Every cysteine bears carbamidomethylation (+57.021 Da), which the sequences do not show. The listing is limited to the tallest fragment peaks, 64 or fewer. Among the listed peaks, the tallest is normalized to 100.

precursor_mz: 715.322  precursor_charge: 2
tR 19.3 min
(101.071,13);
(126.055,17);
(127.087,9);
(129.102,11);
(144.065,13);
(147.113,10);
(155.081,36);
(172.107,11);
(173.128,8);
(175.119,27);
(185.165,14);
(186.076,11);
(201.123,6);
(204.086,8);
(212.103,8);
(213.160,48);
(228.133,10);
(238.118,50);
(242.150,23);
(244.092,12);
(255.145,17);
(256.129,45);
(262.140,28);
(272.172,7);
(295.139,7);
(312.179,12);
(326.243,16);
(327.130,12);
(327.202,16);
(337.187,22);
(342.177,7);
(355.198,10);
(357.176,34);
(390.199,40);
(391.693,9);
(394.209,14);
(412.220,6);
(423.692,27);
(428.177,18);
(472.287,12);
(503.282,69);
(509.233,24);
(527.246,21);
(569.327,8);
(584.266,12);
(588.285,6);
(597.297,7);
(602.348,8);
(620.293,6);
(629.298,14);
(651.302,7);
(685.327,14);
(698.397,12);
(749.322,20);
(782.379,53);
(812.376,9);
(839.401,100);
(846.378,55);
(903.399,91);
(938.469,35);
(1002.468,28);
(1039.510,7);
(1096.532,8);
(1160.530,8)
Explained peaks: 175.119 y1+ | 238.118 int. PGT-H2O | 256.129 int. PGT | 327.130 b4+ | 355.198 int. PGTV | 391.693 y8-CH4SO++ | 412.220 int. PGTVG | 423.692 y8++ | 428.177 b5+ | 509.233 b6-H2O+ | 527.246 b6+ | 584.266 b7+ | 597.297 y13-CH4SO++ | 620.293 y13-H2O++ | 629.298 y13++ | 685.327 y7-CH4SO+ | 749.322 y7+ | 782.379 y8-CH4SO+ | 839.401 y9-CH4SO+ | 846.378 y8+ | 903.399 y9+ | 938.469 y10-CH4SO+ | 1002.468 y10+ | 1039.510 y11-CH4SO+ | 1096.532 y12-CH4SO+ | 1160.530 y12+
Suggested sequence: GDPGTVGPPGSM(ox)GER
Est. probability: 0.99
Modified residues: oxidation on M12; Chemical formula: C57H92N18O23S; Calculated monoisotopic mass: 1428.6303 Da; Matched intensity: 53%; Bond coverage: 8 of 14; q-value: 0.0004; Protein match: Collagen type V alpha 2 chain (COL5A2, A0A8C0N620); Protein positions: 507-521; Measured neutral mass: 1428.629 Da; Order not shown by the fragments: G1-D2, P9-E14

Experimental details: The origin of the sample is Canis lupus familiaris. Experimental condition: strain: adipose-derived mesenchymal stem cells; material: secretome (conditioned culture medium); health: healthy donor; medium: serum-free DMEM low glucose, 48 h; extract: TCA/deoxycholate protein precipitation, trypsin digest. Peptides were generated by digestion with trypsin. Run on Q Exactive Plus.